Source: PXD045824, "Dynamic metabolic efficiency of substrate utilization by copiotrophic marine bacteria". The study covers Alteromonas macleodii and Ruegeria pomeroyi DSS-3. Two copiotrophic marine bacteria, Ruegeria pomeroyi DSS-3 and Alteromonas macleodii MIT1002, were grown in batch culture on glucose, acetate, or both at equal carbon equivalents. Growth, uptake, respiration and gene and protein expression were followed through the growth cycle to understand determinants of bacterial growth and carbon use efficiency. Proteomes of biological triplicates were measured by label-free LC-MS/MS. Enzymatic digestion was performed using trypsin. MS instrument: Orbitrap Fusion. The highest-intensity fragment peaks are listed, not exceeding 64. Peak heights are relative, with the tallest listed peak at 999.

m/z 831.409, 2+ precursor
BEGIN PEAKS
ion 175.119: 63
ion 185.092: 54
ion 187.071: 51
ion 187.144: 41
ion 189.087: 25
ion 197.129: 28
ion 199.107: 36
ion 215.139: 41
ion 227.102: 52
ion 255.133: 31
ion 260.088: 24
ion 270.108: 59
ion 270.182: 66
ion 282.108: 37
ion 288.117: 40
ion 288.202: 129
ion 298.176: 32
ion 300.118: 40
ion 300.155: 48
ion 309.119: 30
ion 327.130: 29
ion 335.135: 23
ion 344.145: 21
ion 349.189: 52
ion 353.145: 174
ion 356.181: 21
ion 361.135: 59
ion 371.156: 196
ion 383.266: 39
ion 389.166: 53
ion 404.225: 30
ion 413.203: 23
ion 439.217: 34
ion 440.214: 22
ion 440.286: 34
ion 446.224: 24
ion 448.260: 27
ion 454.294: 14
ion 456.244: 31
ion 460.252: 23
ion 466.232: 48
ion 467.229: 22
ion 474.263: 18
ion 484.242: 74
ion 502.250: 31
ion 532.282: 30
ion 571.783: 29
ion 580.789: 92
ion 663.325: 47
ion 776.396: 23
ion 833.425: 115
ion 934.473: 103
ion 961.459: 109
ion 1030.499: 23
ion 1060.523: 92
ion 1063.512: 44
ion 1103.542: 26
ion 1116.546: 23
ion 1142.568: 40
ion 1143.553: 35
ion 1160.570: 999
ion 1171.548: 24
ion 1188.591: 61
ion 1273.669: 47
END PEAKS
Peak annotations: 175.119 (y1); 187.071 (b2); 187.144 (internal TL-CO); 197.129 (internal TL-H2O); 199.107 (internal PE-CO); 215.139 (internal TL); 227.102 (internal PE); 270.108 (b3-H2O); 288.117 (b3); 371.156 (b4-H2O); 389.166 (b4); 404.225 (y3); 484.242 (b5-H2O); 502.250 (b5); 532.282 (y4); 571.783 (y10-H2O++); 580.789 (y10++); 663.325 (y5); 776.396 (y6); 833.425 (y7); 934.473 (y8); 1063.512 (y9); 1142.568 (y10-H2O); 1143.553 (y10-NH3); 1160.570 (y10); 1273.669 (y11)
Hits: {"ADTTLPETGLMQTQR": "99%"}
Modified residues: none
Molecular formula: C68H116N20O26S
Monoisotopic mass: 1660.8090 Da
Cleavages seen: 12 of 14
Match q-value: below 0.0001
From protein: Glycosyltransferase (SPO3512, Q5LMQ1)
Residues: 142-156
Taxon: Ruegeria pomeroyi
Precursor neutral mass: 1660.803 Da
Residues the ladder does not order: A1-D2, T13-Q14
Probably co-isolated: TSGDIQVEGSVEGDIR (2+, m/z 831.40): 189.087 (b2); 288.202 (y2); 361.135 (b4); 460.252 (y4); 961.459 (y9); 1060.523 (y10); 1188.591 (y11)